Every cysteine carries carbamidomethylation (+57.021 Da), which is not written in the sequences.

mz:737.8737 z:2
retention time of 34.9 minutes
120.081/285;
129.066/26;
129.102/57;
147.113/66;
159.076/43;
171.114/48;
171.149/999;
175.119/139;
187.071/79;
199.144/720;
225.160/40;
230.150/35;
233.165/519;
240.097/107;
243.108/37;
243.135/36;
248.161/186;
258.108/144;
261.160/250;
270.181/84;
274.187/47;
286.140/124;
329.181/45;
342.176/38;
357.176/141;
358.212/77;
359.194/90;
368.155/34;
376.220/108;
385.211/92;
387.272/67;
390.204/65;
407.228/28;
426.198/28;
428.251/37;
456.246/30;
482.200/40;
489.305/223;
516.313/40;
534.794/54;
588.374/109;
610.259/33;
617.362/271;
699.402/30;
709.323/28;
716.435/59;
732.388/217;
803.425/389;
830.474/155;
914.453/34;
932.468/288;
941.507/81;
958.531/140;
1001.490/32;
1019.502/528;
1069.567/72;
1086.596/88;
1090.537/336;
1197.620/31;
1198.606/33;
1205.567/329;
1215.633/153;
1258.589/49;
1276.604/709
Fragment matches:
175.119 y1 +R
274.187 y2 +V
387.272 y3 +L
516.313 y4 +E
617.362 y5 +T
732.388 y6 +D
803.425 y7 +A
932.468 y8 +E
1019.502 y9 +S
1090.537 y10 +A
1205.567 y11 +D
1276.604 y12 +A
199.144 b2 +VV
270.181 b3 +A
385.211 b4 +D
456.246 b5 +A
914.453 y8-H2O
1001.490 y9-H2O
1258.589 y12-H2O
171.149 a2
428.251 a5
159.076 internal-AS
171.114 internal-VA
187.071 internal-AD
243.135 internal-EL
258.108 internal-ADA
286.140 internal-VAD
357.176 internal-VADA
Best candidate: VVADASEADTELVR (99%)
Modified residues: none | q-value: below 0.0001 | Protein's organism: Frankia alni | Neutral mass: 1473.733 Da | Residues the ladder does not order: none
Another precursor seems to contribute: FLEQQNQVLQTK (2+), giving y1 147.113, y2 248.161, b2 261.160, y3 376.220, b3 390.204, y4 489.305, y5 588.374, y6 716.435, y7 830.474, y8 958.531, y9 1086.596, y10 1215.633

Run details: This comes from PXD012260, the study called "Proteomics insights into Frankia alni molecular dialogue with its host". Sample origin: Frankia alni ACN14a. Proteins were subjected to digestion with trypsin. Data were collected on Q Exactive.